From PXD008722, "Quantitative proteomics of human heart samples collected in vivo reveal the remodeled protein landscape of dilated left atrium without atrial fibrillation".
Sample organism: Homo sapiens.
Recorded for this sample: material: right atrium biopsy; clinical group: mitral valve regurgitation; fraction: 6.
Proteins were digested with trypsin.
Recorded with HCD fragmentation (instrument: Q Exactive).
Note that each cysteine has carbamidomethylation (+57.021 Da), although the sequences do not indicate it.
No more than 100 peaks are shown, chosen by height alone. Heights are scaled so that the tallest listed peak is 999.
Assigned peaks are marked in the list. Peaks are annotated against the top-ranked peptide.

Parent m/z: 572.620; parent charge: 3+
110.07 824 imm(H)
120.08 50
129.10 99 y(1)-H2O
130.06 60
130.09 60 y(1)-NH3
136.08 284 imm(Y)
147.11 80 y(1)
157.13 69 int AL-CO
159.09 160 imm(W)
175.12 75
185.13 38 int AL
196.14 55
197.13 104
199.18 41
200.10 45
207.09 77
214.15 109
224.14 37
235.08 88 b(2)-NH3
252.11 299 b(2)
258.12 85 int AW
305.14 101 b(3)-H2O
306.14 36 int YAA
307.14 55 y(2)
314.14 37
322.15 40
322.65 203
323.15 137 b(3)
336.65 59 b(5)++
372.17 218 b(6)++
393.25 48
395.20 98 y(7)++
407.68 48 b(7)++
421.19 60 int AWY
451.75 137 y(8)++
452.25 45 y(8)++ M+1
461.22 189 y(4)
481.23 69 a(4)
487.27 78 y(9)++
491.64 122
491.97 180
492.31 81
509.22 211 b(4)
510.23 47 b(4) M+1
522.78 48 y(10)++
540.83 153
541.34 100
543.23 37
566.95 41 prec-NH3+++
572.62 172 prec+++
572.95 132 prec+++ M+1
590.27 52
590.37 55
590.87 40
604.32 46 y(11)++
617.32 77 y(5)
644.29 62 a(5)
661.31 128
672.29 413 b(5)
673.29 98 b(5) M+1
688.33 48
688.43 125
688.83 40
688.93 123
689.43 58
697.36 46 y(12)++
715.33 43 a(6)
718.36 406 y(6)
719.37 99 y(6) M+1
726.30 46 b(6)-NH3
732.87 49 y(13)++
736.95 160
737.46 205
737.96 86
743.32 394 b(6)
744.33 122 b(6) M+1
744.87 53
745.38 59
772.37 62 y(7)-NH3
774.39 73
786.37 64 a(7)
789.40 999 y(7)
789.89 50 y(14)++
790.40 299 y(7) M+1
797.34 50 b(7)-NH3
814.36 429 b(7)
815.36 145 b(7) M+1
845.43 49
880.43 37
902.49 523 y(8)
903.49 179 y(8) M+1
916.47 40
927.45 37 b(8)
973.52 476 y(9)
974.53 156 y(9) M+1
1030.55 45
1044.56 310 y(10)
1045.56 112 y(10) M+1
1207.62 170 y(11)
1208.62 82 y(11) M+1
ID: HNAWYAALATRPGCK
Reliability: secure, 99%
Intensity explained: 76%
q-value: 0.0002
From protein: Probable D-lactate dehydrogenase, mitochondrial (LDHD, Q86WU2)